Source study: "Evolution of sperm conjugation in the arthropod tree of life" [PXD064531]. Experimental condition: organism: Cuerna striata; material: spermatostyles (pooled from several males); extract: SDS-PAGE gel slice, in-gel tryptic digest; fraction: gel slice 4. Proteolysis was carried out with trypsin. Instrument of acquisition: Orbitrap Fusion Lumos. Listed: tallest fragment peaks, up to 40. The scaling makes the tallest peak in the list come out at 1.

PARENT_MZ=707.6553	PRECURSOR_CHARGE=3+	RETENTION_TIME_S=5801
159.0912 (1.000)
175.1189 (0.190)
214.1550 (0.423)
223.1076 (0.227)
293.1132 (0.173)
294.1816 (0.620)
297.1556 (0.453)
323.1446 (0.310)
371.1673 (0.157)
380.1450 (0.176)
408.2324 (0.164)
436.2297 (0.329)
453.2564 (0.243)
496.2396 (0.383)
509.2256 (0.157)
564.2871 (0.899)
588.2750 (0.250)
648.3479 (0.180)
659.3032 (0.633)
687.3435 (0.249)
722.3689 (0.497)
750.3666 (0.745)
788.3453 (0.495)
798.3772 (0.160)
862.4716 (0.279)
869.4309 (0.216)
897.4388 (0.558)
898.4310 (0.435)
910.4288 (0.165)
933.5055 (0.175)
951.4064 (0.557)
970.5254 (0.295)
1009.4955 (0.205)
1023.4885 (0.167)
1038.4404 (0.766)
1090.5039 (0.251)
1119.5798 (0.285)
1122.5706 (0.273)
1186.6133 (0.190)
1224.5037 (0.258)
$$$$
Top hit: AIGH(cam)QWFWSYEYSDFK (confidence 40%); (cam)-AIGHQWFWSYEYSDFK (confidence 30%)
What each peak is under the best match: y2 at 294.1816; y4 at 496.2396; y5 at 659.3032; y6 at 788.3453; y7 at 951.4064; y8 at 1038.4404; b4 at 436.2297; b5 at 564.2871; b6 at 750.3666; b7 at 897.4388; a3 at 214.1550; a4 at 408.2324; a6 at 722.3689; internal YE at 293.1132; internal H(cam)Q at 323.1446; internal SYE at 380.1450; internal H(cam)QW at 509.2256; immonium W at 159.0912